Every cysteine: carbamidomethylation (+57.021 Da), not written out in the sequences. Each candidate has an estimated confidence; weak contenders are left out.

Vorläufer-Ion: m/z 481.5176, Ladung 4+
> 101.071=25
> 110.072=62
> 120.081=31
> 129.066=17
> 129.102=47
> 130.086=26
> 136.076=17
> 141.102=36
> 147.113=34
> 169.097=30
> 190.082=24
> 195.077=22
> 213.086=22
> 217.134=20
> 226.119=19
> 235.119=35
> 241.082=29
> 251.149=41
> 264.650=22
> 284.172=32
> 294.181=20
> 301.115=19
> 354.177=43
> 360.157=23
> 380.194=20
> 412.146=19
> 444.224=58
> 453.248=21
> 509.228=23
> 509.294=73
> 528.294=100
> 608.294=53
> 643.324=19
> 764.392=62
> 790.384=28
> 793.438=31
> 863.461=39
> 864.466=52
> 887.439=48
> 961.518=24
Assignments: 147.113 = y1 +K; 284.172 = y2 +H; 864.466 = y8; 961.518 = y9 +P; 453.248 = y17 4+; 251.149 = b2 +LH; 380.194 = b3 +E; 764.392 = b7; 863.461 = b8 +V; 129.102 = y1-H2O; 130.086 = y1-NH3; 226.119 = int(PAG); 354.177 = int(PAGQ); 101.071 = imm(Q); 110.072 = imm(H)
Assignment: LHEEVVGVVPAGQVPQHK - 99%
Modifications: none
Chemical formula: C86H139N25O25
Precursor mass error: +2.0 ppm
Organism: Homo sapiens
Stretches of unproven order: E4-G7, A11-Q16

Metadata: Biological source: Homo sapiens. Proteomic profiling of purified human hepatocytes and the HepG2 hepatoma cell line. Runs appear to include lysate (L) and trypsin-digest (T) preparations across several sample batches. Sample conditions: method: Q Exactive, LC-MS/MS. For these spectra the fragmentation method was HCD.